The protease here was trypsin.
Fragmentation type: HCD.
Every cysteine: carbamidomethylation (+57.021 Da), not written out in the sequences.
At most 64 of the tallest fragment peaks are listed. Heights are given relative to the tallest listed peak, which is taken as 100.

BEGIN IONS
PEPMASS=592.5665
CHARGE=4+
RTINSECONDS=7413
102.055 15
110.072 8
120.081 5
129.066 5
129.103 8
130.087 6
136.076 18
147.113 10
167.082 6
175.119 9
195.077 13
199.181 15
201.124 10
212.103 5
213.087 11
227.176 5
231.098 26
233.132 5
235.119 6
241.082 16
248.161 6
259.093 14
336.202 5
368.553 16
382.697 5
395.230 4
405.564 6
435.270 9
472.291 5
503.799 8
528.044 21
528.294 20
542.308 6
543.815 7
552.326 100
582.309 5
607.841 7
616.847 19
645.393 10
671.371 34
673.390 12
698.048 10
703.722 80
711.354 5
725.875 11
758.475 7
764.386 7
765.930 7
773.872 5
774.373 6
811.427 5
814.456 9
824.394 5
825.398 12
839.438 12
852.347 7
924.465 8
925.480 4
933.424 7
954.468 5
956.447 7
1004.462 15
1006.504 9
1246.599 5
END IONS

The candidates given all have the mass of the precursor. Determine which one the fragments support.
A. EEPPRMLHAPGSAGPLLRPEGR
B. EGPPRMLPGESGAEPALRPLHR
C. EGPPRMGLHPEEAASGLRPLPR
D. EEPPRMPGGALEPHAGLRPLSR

Selected: D, EEPPRMPGGALEPHAGLRPLSR. Series b and y, matched ions: 6 for A, 1 for B, 1 for C and 14 for D.

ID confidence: 0.99
Fragment annotation:
mz,ion
102.055,a1
110.072,imm(H)
129.066,GA internal
175.119,y1
201.124,LS internal
212.103,PGG internal
231.098,a2
235.119,PH internal
241.082,b2-H2O
259.093,b2
336.202,y9+++
368.553,y10+++
435.270,y8++
472.291,y4
503.799,y9++
528.044,y20++++
528.294,y20++++ isotope
543.815,y10-NH3++
552.326,y10++
607.841,y11-H2O++
616.847,y11++
671.371,y19+++
673.390,y12++
703.722,y20+++
765.930,y15++
814.456,y16++
933.424,b9-H2O
1004.462,b10-H2O
1246.599,b12-H2O